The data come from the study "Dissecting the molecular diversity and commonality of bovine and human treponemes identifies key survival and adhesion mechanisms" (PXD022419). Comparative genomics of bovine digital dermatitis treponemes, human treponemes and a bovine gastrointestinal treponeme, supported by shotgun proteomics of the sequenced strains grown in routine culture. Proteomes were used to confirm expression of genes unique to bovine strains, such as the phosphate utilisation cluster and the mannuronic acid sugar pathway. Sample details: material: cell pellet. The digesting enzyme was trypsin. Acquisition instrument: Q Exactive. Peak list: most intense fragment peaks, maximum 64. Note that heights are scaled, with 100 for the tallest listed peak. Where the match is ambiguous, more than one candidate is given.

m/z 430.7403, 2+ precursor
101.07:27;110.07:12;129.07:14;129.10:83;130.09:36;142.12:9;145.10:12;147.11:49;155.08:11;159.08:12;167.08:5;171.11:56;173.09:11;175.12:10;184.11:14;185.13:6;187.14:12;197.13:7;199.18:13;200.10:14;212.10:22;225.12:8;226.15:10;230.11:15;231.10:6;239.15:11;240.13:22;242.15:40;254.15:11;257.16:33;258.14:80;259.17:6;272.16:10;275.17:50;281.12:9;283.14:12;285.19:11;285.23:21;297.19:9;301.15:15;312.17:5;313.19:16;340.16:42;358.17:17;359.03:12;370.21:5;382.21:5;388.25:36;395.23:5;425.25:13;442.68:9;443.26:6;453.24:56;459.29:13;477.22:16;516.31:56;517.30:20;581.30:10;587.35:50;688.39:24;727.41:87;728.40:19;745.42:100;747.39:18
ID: TLEELQK
Match confidence: more likely than not
Alternative assignments: TIEELQK, less likely
These differ only by I and L, which have the same mass.
Observed mass: 859.466 Da
Peak assignments for the leading candidate:
- 101.07: imm Q
- 129.10: y1-H2O
- 130.09: y1-NH3
- 147.11: y1
- 187.14: a2
- 197.13: b2-H2O
- 257.16: y2-H2O
- 258.14: y2-NH3
- 275.17: y2
- 388.25: y3
- 517.30: y4
Likely interfering peptide: IGTAGALQK [z=2] - b2 171.11, b3 272.16, y4 459.29, y5 516.31, y6 587.35, y7 688.39, y8 745.42